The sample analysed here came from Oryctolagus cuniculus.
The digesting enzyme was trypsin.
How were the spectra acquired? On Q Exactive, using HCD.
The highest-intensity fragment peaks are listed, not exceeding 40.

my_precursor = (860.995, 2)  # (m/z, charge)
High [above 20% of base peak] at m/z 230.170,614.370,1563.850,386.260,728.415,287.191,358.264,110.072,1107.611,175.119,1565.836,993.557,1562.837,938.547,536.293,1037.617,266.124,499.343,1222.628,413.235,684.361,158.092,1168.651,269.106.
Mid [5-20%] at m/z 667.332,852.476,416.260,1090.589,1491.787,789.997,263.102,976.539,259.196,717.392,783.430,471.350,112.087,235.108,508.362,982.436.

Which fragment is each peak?
cleaved tag (230.170), b4 (614.370), b2 (386.260), b5 (728.415), b1 (287.191), a2 (358.264), immonium H (110.072), y9 (1107.611), y1 (175.119), y8 (993.557), b7 (938.547), y4-17 (536.293), b8 (1037.617), HQ internal (266.124), b3 (499.343), y10 (1222.628), y5 (684.361), y1-17 (158.092), b9 (1168.651), MH internal (269.106), y5-17 (667.332), parent-17^2 (852.476), y3 (416.260), y9-17 (1090.589), y8-17 (976.539), a1 (259.196), b11^2 (717.392), y6 (783.430), a3 (471.350), immonium R-17 (112.087)

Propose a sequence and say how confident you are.
(tmt)-GVIDNPLVMHQLR - very high, 99%

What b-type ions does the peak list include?
b1, b2, b3, b4, b5, b7, b8, b9 and b11.